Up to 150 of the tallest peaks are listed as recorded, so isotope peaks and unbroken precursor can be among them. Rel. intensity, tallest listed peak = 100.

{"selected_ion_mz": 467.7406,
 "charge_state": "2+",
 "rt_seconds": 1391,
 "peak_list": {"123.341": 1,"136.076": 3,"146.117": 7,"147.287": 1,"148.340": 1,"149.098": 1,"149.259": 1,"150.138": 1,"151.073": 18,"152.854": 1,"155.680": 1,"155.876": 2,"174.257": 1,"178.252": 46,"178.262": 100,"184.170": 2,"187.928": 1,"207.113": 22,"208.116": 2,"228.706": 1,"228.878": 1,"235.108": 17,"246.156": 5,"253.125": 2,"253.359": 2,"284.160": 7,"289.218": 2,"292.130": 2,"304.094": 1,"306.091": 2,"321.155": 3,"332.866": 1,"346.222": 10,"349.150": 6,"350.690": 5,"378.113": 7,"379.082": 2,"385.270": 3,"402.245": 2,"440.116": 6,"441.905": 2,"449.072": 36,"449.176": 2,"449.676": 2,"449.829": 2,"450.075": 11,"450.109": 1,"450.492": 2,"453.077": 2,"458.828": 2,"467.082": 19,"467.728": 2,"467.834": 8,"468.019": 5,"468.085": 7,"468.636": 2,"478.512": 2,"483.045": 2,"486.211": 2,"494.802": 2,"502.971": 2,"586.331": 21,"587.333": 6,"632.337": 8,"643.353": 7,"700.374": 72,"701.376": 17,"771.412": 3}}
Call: YAGGPSGVAR
Conf.: 0.99
Modifications: none
Precursor error: -0.2 ppm
Matched intensity: 35%
Backbone bonds with an ion: 6 of 9
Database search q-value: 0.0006
From protein: Docking protein 3 (DOK3, Q7L591)
Location: 89-98
Protein's organism: Homo sapiens
Annotated peaks: 246.156 is y2; 402.245 is y4; 586.331 is y6; 643.353 is y7; 700.374 is y8; 350.690 is y8++; 771.412 is y9; 235.108 is b2; 292.130 is b3; 349.150 is b4; 207.113 is a2; 321.155 is a4; 136.076 is Y immonium; 208.116 is a2 13C; 587.333 is y6 13C; 701.376 is y8 13C

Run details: In terms of species, the sample is from Homo sapiens. These peptides were analyzed without prior protease digestion. Instrument: Orbitrap Fusion Lumos; fragmentation: CID.